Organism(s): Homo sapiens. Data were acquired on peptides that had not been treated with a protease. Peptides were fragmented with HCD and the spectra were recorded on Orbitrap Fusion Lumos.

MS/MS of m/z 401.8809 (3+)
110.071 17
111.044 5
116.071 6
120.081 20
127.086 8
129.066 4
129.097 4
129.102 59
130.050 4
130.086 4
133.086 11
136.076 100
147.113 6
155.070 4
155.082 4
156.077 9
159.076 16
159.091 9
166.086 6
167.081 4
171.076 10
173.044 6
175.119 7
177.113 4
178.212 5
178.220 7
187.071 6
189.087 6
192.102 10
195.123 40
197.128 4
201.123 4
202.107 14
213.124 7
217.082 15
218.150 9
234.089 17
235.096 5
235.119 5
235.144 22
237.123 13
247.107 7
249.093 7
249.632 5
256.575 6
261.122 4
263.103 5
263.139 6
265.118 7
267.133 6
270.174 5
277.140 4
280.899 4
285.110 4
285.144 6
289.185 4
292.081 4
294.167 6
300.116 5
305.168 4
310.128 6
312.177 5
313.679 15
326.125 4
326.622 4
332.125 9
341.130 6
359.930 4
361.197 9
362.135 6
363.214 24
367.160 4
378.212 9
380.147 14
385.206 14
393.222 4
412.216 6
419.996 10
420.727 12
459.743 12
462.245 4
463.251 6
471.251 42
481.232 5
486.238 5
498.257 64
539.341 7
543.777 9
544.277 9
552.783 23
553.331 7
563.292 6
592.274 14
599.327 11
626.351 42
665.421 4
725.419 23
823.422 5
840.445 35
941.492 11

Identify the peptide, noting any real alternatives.
VYTDVKHRW
Assignment confidence: 0.99
Other candidates: none found

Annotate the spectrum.
y2	361.20
y3	498.26
y3^2	249.63
y4	626.35
y4^2	313.68
y5	725.42
y5^2	363.21
y6	840.45
y6^2	420.73
y7	941.49
y7^2	471.25
y8^2	552.78
b2	263.14
y3-NH3	481.23
y4-NH3^2	305.17
y6-NH3	823.42
y6-NH3^2	412.22
y7-H2O^2	462.25
y8-H2O^2	543.78
a2	235.14
internal-TD-CO	189.09
internal-TD	217.08
internal-YT-CO	237.12
internal-YT-H2O	247.11
internal-YT	265.12
internal-HR	294.17
internal-YTD-H2O	362.14
internal-YTD	380.15
Imm-H	110.07
Imm-Y	136.08
Imm-W	159.09
y8-H2O^2+i	544.28

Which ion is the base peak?
m/z: 136.076 | Ion: Imm-Y | Description: the immonium ion of tyrosine

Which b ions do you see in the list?
b2.

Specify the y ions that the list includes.
y2, y3, y4, y5, y6, y7 and y8.

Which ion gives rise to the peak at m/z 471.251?
The peak at m/z 471.251 is assigned to y7^2, which represents the last 7 residues (TDVKHRW), charge 2+.